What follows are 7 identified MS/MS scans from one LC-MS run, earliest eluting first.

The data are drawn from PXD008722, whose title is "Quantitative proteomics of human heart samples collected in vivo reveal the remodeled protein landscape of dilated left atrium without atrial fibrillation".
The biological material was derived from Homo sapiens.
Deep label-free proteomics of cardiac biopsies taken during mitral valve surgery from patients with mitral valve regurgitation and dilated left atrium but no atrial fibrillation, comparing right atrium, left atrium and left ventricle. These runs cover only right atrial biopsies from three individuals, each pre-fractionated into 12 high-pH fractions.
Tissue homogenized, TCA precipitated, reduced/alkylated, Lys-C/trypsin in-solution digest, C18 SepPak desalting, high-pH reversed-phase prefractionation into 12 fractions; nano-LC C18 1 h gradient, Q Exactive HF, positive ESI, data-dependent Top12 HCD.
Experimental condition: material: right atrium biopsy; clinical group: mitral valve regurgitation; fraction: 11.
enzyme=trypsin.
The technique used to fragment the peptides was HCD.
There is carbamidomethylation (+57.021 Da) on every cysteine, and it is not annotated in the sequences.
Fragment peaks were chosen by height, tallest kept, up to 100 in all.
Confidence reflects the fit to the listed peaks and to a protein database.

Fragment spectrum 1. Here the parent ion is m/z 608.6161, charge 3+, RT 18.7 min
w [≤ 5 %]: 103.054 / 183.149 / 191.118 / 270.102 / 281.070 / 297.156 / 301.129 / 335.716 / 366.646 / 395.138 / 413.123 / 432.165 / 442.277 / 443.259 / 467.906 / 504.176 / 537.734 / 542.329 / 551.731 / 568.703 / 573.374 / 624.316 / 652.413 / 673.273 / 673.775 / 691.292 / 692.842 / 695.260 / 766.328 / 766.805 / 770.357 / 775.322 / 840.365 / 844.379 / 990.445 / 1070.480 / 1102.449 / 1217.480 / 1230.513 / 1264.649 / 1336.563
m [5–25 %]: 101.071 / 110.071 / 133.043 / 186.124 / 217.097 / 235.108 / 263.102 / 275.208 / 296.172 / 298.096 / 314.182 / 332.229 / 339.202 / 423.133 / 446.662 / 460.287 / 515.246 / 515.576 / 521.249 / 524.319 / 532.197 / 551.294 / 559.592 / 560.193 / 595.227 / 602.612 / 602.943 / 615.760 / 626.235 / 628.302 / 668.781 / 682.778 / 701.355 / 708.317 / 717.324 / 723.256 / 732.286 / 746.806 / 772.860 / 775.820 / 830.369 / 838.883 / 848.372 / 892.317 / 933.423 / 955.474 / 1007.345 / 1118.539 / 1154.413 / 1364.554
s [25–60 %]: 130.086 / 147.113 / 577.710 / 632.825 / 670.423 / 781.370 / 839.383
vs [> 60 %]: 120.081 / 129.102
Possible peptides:
#1 FDCHYCRDPLQGKK, 0.99
Modifications: only the fixed ones | Mass error: +1.2 ppm | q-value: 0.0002 | Protein match: Four and a half LIM domains protein 1 (FHL1, Q13642) | Protein positions: 5-18 | Measured neutral mass: 1822.826 Da
Ion assignments:
m/z 120.08: Imm-F
m/z 129.10: y1-H2O
m/z 670.42: y6
m/z 147.11: y1
m/z 577.71: b8^2
m/z 130.09: y1-NH3
m/z 632.83: y10^2
m/z 781.37: y12^2
m/z 839.38: y13^2 iso1
m/z 701.36: y11^2
m/z 838.88: y13^2
m/z 235.11: a2
m/z 521.25: y12^3
m/z 186.12: int. GK
m/z 133.04: Imm-C(cam)
m/z 110.07: Imm-H
m/z 263.10: b2
m/z 332.23: y3
m/z 559.59: y13^3
m/z 746.81: b11^2
m/z 1154.41: b8
m/z 532.20: a4
m/z 298.10: int. CH
m/z 551.29: y9^2
m/z 602.94: p-NH3^3
m/z 595.23: int. YCRD
m/z 682.78: b10^2
m/z 626.24: b9^2
m/z 602.61: p-H2O^3
m/z 460.29: y4
m/z 560.19: b4
m/z 423.13: b3
m/z 524.32: int. PLQGK
m/z 775.82: b12^2 iso1
m/z 314.18: int. QGK
m/z 339.20: int. PLQ
m/z 772.86: y12-NH3^2
m/z 275.21: y2
m/z 101.07: Imm-Q
m/z 1364.55: b10
m/z 723.26: b5
m/z 775.32: b12^2
m/z 443.26: y4-NH3
m/z 413.12: int. DCH
m/z 467.91: y11^3
m/z 766.81: b12-NH3^2
m/z 1336.56: a10
m/z 673.78: b10-H2O^2
m/z 442.28: y4-H2O
m/z 568.70: b8-H2O^2
m/z 335.72: y6^2
m/z 695.26: a5
m/z 692.84: y11-NH3^2
m/z 573.37: y5
m/z 1264.65: y10
m/z 301.13: int. HY
m/z 270.10: int. CH-CO
m/z 395.14: a3
m/z 624.32: y10-NH3^2
m/z 432.17: int. CRD

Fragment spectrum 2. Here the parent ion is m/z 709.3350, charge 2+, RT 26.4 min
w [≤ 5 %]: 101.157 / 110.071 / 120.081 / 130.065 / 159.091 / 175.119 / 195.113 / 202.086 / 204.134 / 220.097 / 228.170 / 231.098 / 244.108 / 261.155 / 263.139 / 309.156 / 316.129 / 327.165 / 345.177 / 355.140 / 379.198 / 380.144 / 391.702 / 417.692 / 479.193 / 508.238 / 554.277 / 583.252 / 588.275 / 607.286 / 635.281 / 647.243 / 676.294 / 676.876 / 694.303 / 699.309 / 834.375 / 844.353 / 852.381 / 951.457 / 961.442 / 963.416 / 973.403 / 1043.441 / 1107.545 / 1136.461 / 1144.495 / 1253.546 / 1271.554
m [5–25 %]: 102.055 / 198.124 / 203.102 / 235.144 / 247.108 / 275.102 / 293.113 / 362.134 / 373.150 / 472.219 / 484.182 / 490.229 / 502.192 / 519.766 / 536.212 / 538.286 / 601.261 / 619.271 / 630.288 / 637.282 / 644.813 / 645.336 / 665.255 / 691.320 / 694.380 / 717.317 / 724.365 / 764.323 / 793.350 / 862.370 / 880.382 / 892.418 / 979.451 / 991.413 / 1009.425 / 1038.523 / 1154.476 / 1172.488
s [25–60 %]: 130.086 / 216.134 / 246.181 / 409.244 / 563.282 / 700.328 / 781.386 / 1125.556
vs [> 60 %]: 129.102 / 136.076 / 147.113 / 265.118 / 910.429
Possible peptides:
#1 EYSKEGWEYVK, 0.99
Modifications: none | Mass error: -0.5 ppm | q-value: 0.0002 | Protein match: MICOS complex subunit MIC13 (MICOS13, Q5XKP0) | Protein positions: 104-114 | Measured neutral mass: 1416.655 Da
Ion assignments:
m/z 129.10: y1-H2O
m/z 265.12: a2
m/z 910.43: y7
m/z 136.08: Imm-Y
m/z 147.11: y1
m/z 781.39: y6
m/z 700.33: p-H2O^2
m/z 1125.56: y9
m/z 216.13: int. SK
m/z 130.09: y1-NH3
m/z 246.18: y2
m/z 563.28: y9^2
m/z 409.24: y3
m/z 1038.52: y8
m/z 619.27: b5-H2O
m/z 293.11: b2
m/z 892.42: y7-H2O
m/z 991.41: b8-H2O
m/z 1009.43: b8
m/z 880.38: b7
m/z 519.77: y8^2
m/z 538.29: y4
m/z 644.81: y10^2
m/z 275.10: b2-H2O
m/z 1154.48: b9-H2O
m/z 373.15: int. EGW
m/z 862.37: b7-H2O
m/z 1172.49: b9
m/z 198.12: int. SK-H2O
m/z 724.37: y5
m/z 102.06: a1
m/z 637.28: b5
m/z 502.19: int. EGWE
m/z 362.13: b3-H2O
m/z 536.21: int. GWEY
m/z 490.23: b4-H2O
m/z 235.14: int. YV-CO
m/z 508.24: b4
m/z 244.11: int. GW
m/z 159.09: Imm-W
m/z 228.17: y2-H2O
m/z 1271.55: b10
m/z 676.29: b6-H2O
m/z 345.18: int. SKE
m/z 316.13: int. WE
m/z 1253.55: b10-H2O
m/z 327.17: int. SKE-H2O
m/z 355.14: int. EGW-H2O
m/z 554.28: y9-H2O^2
m/z 1107.55: y9-H2O
m/z 263.14: int. YV
m/z 694.30: b6
m/z 479.19: int. WEY
m/z 1144.50: a9
m/z 380.14: b3
m/z 379.20: int. YSK

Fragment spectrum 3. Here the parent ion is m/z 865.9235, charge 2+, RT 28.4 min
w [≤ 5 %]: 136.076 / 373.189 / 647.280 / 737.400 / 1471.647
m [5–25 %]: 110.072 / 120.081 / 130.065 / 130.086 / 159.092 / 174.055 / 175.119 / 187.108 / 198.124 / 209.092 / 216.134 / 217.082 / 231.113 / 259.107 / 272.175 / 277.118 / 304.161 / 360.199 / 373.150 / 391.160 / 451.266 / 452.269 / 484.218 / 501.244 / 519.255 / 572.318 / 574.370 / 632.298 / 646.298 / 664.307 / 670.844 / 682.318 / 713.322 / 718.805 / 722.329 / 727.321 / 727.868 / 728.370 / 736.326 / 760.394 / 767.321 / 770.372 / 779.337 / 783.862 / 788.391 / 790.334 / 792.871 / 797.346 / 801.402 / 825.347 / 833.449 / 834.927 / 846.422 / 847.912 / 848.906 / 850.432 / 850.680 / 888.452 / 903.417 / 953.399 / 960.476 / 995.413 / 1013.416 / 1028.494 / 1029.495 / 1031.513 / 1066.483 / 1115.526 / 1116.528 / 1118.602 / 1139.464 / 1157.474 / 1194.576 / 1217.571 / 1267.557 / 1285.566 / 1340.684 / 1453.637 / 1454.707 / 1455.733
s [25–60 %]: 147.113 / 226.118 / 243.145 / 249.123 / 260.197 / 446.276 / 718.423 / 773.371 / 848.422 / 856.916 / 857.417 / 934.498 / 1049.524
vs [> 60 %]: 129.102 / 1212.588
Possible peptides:
#1 EFNKYDTDGSKWIK, 0.99
Modifications: none | Mass error: +0.7 ppm | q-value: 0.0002 | Protein match: Actin-related protein 3 (ACTR3, P61158) | Protein positions: 241-254 | Measured neutral mass: 1729.832 Da
Ion assignments:
m/z 129.10: y1-H2O
m/z 1212.59: y10
m/z 857.42: p-H2O^2 iso1
m/z 1049.52: y9
m/z 856.92: p-H2O^2
m/z 243.15: int. NK
m/z 718.42: y6
m/z 934.50: y8
m/z 249.12: a2
m/z 446.28: y3
m/z 147.11: y1
m/z 260.20: y2
m/z 664.31: b5-H2O
m/z 159.09: Imm-W
m/z 682.32: b5
m/z 277.12: b2
m/z 728.37: y12^2 iso1
m/z 259.11: b2-H2O
m/z 373.15: b3-H2O
m/z 670.84: y11^2
m/z 1340.68: y11
m/z 727.87: y12^2
m/z 1285.57: b11
m/z 833.45: y7
m/z 797.35: b6
m/z 1194.58: y10-H2O
m/z 1013.42: b8
m/z 736.33: b12^2
m/z 391.16: b3
m/z 130.09: y1-NH3
m/z 727.32: b12-H2O^2
m/z 1157.47: b10
m/z 1267.56: b11-H2O
m/z 120.08: Imm-F
m/z 792.87: b13^2
m/z 217.08: int. DT
m/z 1031.51: y9-H2O
m/z 574.37: y4
m/z 1453.64: b12-H2O
m/z 801.40: y13^2
m/z 519.26: b4
m/z 783.86: b13-H2O^2
m/z 995.41: b8-H2O
m/z 779.34: b6-H2O
m/z 1139.46: b10-H2O
m/z 501.24: b4-H2O
m/z 216.13: int. SK
m/z 198.12: int. SK-H2O
m/z 1471.65: b12
m/z 136.08: Imm-Y

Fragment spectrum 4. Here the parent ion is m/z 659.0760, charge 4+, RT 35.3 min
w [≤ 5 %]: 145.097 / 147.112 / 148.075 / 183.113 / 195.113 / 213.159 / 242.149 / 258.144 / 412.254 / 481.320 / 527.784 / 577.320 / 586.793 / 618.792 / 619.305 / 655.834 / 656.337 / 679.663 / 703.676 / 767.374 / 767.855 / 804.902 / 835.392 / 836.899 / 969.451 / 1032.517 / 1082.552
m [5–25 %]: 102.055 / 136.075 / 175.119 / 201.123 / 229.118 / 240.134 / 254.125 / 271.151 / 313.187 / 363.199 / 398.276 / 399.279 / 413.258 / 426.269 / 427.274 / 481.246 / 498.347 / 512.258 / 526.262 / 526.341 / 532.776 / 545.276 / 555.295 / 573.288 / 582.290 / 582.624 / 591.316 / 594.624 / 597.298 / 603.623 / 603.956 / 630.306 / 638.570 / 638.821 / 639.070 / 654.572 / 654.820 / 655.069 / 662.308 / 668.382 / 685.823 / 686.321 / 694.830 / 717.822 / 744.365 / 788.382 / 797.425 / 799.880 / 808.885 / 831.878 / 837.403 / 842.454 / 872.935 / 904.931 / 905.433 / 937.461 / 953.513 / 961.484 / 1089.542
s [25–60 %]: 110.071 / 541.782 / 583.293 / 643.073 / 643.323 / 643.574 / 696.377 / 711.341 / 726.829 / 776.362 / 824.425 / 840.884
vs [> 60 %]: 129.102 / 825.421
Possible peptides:
#1 NRPGSALEKEVESM(+15.99)GAHLNAYSTR, 0.99
Modifications: oxidation on M14 | Mass error: +3.2 ppm | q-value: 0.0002 | Protein match: Cytochrome b-c1 complex subunit 1, mitochondrial (UQCRC1, P31930) | Protein positions: 103-126 | Measured neutral mass: 2632.275 Da
Ion assignments:
m/z 825.42: b8
m/z 711.34: y6
m/z 824.43: y7
m/z 643.32: p-CH4SO^4 iso1
m/z 696.38: b7
m/z 583.29: b6
m/z 643.57: p-CH4SO^4 iso2
m/z 110.07: Imm-H
m/z 541.78: b10^2
m/z 643.07: p-CH4SO^4
m/z 776.36: y14^2
m/z 840.88: y15^2
m/z 726.83: y13^2
m/z 961.48: y8
m/z 655.07: p-NH3^4 iso1
m/z 808.89: y15-CH4SO^2
m/z 744.37: y14-CH4SO^2
m/z 654.82: p-NH3^4
m/z 240.13: int. EK-H2O
m/z 271.15: b2
m/z 662.31: y12^2
m/z 532.78: b10-H2O^2
m/z 797.43: a8
m/z 694.83: y13-CH4SO^2
m/z 668.38: a7
m/z 905.43: b17^2
m/z 603.96: b17^3
m/z 481.25: y8^2
m/z 597.30: y5
m/z 254.13: b2-NH3
m/z 630.31: y12-CH4SO^2
m/z 1089.54: y10
m/z 904.93: y16^2
m/z 526.26: y4
m/z 591.32: b11^2
m/z 175.12: y1
m/z 953.51: b9
m/z 201.12: int. EV-CO
m/z 102.06: Imm-E
m/z 603.62: y16^3
m/z 654.57: p-H2O^4
m/z 831.88: y15-H2O^2
m/z 136.08: Imm-Y
m/z 872.94: y16-CH4SO^2
m/z 363.20: y3
m/z 545.28: y10^2
m/z 717.82: y13-H2O^2
m/z 555.30: a6
m/z 229.12: int. EV
m/z 512.26: b5
m/z 788.38: y22^3
m/z 837.40: b16^2 iso1
m/z 656.34: b12^2 iso1
m/z 836.90: b16^2
m/z 969.45: y17^2
m/z 258.14: int. EK
m/z 618.79: y11^2
m/z 1032.52: y9
m/z 655.83: b12^2
m/z 1082.55: b10
m/z 767.86: y14-NH3^2
m/z 679.66: b19^3
m/z 586.79: y11-CH4SO^2

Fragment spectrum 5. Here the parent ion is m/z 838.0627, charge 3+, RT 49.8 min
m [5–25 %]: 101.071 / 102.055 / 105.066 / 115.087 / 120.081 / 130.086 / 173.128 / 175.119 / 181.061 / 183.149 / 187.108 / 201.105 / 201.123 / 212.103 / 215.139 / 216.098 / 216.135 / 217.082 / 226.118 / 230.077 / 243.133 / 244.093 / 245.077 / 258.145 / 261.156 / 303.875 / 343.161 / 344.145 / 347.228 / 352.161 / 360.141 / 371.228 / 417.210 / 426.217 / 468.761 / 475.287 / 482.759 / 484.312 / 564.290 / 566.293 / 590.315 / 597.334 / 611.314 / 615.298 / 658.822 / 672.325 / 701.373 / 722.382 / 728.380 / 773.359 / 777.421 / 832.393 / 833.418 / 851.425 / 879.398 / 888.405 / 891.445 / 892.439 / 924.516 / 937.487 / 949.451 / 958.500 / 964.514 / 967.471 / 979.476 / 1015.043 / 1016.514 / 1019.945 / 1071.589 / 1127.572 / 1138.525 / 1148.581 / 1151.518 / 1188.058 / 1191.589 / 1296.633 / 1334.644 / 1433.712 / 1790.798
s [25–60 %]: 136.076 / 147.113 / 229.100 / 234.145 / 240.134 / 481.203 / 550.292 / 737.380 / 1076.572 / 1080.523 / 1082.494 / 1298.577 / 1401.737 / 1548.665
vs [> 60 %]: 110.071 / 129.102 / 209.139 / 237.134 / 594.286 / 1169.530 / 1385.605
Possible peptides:
#1 HVDEIKELYSESDETFDQISK, 0.99
Modifications: none | Mass error: +0.4 ppm | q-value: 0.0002 | Protein match: Multimerin-2 (MMRN2, Q9H8L6) | Protein positions: 408-428 | Measured neutral mass: 2511.166 Da
Ion assignments:
m/z 129.10: y1-H2O
m/z 110.07: Imm-H
m/z 209.14: a2
m/z 594.29: b5
m/z 1385.61: y12
m/z 237.13: b2
m/z 1169.53: y10
m/z 136.08: Imm-Y
m/z 234.15: y2
m/z 240.13: int. KE-H2O
m/z 147.11: y1
m/z 1082.49: y9
m/z 1298.58: y11
m/z 1548.67: y13
m/z 481.20: b4
m/z 737.38: y6
m/z 482.76: b8^2
m/z 120.08: Imm-F
m/z 475.29: y4
m/z 967.47: y8
m/z 216.10: int. DQ-CO
m/z 590.32: y5
m/z 371.23: int. EIK
m/z 347.23: y3
m/z 964.51: b8
m/z 1127.57: b9
m/z 426.22: b7^2
m/z 1138.53: y19^2
m/z 833.42: b7-H2O
m/z 130.09: y1-NH3
m/z 243.13: int. EI
m/z 101.07: Imm-Q
m/z 832.39: p-NH3^3
m/z 773.36: b13^2
m/z 215.14: int. EI-CO
m/z 258.15: int. KE
m/z 566.29: a5
m/z 352.16: b3
m/z 417.21: b7-H2O^2
m/z 879.40: b15-H2O^2
m/z 851.43: b7
m/z 245.08: int. DE
m/z 217.08: int. SE
m/z 564.29: b9^2
m/z 102.06: Imm-E
m/z 201.12: int. IS
m/z 888.41: b15^2
m/z 344.15: int. VDE
m/z 722.38: b6
m/z 173.13: int. IS-CO
m/z 484.31: int. IKEL
m/z 216.14: y2-H2O
m/z 1790.80: y15
m/z 672.33: b11^2
m/z 1188.06: y20^2
m/z 1151.52: y10-H2O
m/z 244.09: int. DQ

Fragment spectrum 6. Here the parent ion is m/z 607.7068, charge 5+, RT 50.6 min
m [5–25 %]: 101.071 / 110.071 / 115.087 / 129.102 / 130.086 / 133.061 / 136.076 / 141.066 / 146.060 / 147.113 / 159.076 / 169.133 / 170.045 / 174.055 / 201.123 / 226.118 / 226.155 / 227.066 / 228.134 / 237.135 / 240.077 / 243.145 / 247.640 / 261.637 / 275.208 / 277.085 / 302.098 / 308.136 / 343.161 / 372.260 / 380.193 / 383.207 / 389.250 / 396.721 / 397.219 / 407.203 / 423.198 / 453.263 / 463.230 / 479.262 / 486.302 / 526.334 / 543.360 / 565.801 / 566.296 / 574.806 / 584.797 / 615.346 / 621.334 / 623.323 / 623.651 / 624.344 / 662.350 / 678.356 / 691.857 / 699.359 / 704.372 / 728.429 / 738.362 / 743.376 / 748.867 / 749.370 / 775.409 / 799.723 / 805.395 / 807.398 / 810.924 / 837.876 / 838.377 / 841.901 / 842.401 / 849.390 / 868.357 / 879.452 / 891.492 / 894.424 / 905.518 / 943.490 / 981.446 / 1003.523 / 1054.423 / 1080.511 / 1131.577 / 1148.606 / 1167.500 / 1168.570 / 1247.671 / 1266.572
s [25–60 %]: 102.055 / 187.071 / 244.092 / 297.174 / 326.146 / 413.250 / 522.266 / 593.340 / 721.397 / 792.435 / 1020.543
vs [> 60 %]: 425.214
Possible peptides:
#1 STHVPVGEDQVQHMELVQDLAQGFNKK, 0.99
Modifications: none | Mass error: -0.1 ppm | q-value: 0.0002 | Protein match: Tryptophan--tRNA ligase, mitochondrial (WARS2, Q9UGM6) | Protein positions: 173-199 | Measured neutral mass: 3033.498 Da
Ion assignments:
m/z 425.21: b4
m/z 792.44: y7
m/z 326.15: b3
m/z 297.17: y5^2
m/z 1020.54: y9
m/z 593.34: y5
m/z 244.09: int. DQ
m/z 522.27: b5
m/z 721.40: y6
m/z 187.07: int. GE
m/z 102.06: Imm-E
m/z 129.10: y1-H2O
m/z 261.64: b5^2
m/z 1148.61: y10
m/z 621.33: b6
m/z 110.07: Imm-H
m/z 101.07: Imm-Q
m/z 905.52: y8
m/z 704.37: y6-NH3
m/z 397.22: a4
m/z 879.45: y15^2
m/z 566.30: y10-NH3^2
m/z 805.40: y21^3
m/z 159.08: int. GE-CO
m/z 678.36: b7
m/z 743.38: y19^3
m/z 243.15: int. NK
m/z 147.11: y1
m/z 1131.58: y10-NH3
m/z 574.81: y10^2
m/z 343.16: int. DQV
m/z 302.10: int. GED
m/z 453.26: y8^2
m/z 237.14: int. HV
m/z 810.92: y14^2
m/z 389.25: y3
m/z 308.14: b3-H2O
m/z 228.13: int. QV
m/z 624.34: y11^2
m/z 838.38: b15^2 iso1
m/z 807.40: b8
m/z 396.72: y7^2
m/z 1247.67: y11
m/z 662.35: y17^3
m/z 943.49: y16^2
m/z 130.09: y1-NH3
m/z 775.41: y7-NH3
m/z 407.20: b4-H2O
m/z 1003.52: y9-NH3
m/z 565.80: y10-H2O^2
m/z 894.42: b16^2
m/z 837.88: b15^2
m/z 275.21: y2

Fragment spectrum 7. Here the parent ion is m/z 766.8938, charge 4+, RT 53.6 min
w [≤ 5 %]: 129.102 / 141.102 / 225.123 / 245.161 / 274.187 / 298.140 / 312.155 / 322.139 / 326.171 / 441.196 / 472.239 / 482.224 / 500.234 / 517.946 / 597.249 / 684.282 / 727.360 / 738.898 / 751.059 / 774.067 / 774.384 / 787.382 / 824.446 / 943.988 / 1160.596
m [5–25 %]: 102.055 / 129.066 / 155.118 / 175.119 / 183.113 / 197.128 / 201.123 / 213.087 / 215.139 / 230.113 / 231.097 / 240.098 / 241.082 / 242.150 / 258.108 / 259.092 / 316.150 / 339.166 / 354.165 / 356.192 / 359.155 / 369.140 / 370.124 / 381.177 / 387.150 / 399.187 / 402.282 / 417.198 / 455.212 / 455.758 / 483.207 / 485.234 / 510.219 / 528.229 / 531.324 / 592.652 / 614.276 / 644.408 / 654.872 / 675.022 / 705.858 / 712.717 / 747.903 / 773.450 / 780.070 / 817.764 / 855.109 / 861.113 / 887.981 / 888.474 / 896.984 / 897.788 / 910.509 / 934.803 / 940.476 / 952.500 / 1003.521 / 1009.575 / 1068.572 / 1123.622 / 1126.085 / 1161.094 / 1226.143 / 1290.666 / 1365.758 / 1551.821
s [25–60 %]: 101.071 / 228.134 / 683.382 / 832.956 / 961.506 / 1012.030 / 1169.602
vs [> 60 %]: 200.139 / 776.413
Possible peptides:
#1 NLQEEISDLTEQLGEGGKNVHELEKVR, 0.99
Modifications: none | Mass error: -0.4 ppm | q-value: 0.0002 | Protein match: Myosin-6 (MYH6, P13533) | Protein positions: 1506-1532 | Measured neutral mass: 3063.546 Da
Ion assignments:
m/z 200.14: a2
m/z 776.41: y14^2
m/z 832.96: y15^2
m/z 1012.03: y18^2
m/z 1169.60: y21^2
m/z 228.13: b2
m/z 961.51: y17^2
m/z 683.38: y12^2
m/z 101.07: Imm-Q
m/z 356.19: b3
m/z 888.47: y16-NH3^2
m/z 896.98: y16^2
m/z 910.51: y7
m/z 258.11: int. QE
m/z 183.11: int. IS-H2O
m/z 780.07: y21^3
m/z 259.09: int. EE
m/z 241.08: int. EE-H2O
m/z 1068.57: y19^2
m/z 1126.09: y20^2
m/z 773.45: y6
m/z 644.41: y5
m/z 387.15: int. QEE
m/z 175.12: y1
m/z 1226.14: y22^2
m/z 215.14: int. LT
m/z 747.90: y13^2
m/z 1123.62: y9
m/z 402.28: y3
m/z 231.10: int. TE
m/z 102.06: Imm-E
m/z 316.15: int. ISD
m/z 240.10: int. QE-H2O
m/z 614.28: b5
m/z 1161.09: y21-NH3^2
m/z 817.76: y22^3
m/z 675.02: y18^3
m/z 952.50: y17-H2O^2
m/z 485.23: b4
m/z 339.17: b3-NH3
m/z 242.15: int. LQ
m/z 230.11: int. QE-CO
m/z 887.98: y16-H2O^2
m/z 213.09: int. TE-H2O
m/z 369.14: int. QEE-H2O
m/z 359.16: int. TEQ
m/z 1003.52: y18-NH3^2
m/z 1009.58: y8
m/z 1290.67: y23^2
m/z 201.12: int. IS
m/z 531.32: y4
m/z 1551.82: y14
m/z 1365.76: y12
m/z 455.76: y7^2
m/z 712.72: y19^3
m/z 197.13: int. LT-H2O
m/z 654.87: y11^2
m/z 417.20: int. SDLT
m/z 1160.60: y21-H2O^2
m/z 751.06: y20^3
m/z 727.36: b6
m/z 738.90: y13-H2O^2
m/z 500.23: int. LQEE
m/z 824.45: y15-NH3^2
m/z 597.25: b5-NH3
m/z 517.95: y14^3
m/z 472.24: int. LTEQ
m/z 274.19: y2
m/z 298.14: int. ISD-H2O